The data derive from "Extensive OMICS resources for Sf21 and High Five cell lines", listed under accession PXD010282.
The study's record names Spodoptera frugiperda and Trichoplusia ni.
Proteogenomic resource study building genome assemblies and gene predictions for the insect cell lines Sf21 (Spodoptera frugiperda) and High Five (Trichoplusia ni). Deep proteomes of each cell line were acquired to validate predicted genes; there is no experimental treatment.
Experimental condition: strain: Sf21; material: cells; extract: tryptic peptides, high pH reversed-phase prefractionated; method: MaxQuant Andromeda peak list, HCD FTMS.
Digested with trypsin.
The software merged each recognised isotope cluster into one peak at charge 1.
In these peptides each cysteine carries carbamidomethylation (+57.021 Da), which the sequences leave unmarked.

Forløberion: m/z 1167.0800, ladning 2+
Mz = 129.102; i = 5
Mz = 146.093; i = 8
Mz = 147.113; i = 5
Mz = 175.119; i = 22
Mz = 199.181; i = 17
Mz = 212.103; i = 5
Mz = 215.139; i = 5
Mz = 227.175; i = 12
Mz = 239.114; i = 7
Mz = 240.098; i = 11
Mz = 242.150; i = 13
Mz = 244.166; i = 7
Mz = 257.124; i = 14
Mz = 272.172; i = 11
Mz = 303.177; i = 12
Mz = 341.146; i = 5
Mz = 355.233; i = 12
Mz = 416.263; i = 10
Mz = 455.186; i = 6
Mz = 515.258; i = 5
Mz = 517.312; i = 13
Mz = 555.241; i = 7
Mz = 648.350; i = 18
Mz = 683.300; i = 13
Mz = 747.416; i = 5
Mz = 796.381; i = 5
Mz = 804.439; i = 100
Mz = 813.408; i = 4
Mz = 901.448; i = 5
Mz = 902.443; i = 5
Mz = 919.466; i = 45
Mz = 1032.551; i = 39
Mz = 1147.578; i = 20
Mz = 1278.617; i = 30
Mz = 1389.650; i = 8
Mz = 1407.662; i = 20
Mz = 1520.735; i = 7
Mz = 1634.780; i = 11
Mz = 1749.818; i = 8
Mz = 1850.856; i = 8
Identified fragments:
- 175.119: y1
- 199.181: a2
- 215.139: int(TL)
- 227.175: b2
- 242.150: int(LQ)
- 257.124: int(QQ)
- 303.177: y2
- 355.233: b3
- 416.263: y3
- 517.312: y4
- 648.350: y5
- 747.416: y6
- 796.381: b7-NH3
- 804.439: y7
- 813.408: b7
- 901.448: y8-H2O
- 902.443: y8-NH3
- 919.466: y8
- 1032.551: y9
- 1147.578: y10
- 1278.617: y11
- 1389.650: y12-H2O
- 1407.662: y12
- 1520.735: y13
- 1634.780: y14
- 1749.818: y15
- 1850.856: y16
Sequence: ILQQTDNLEMDLN[+0.9840]GVMTLQR [near certain, 99%]
Modifications: deamidation on N13; Molecular formula: C97H165N27O35S2; Monoisotopic mass: 2332.1403 Da; Matched intensity: 83%; Bond coverage: 18 of 19; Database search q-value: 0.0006; Precursor neutral mass: 2332.145 Da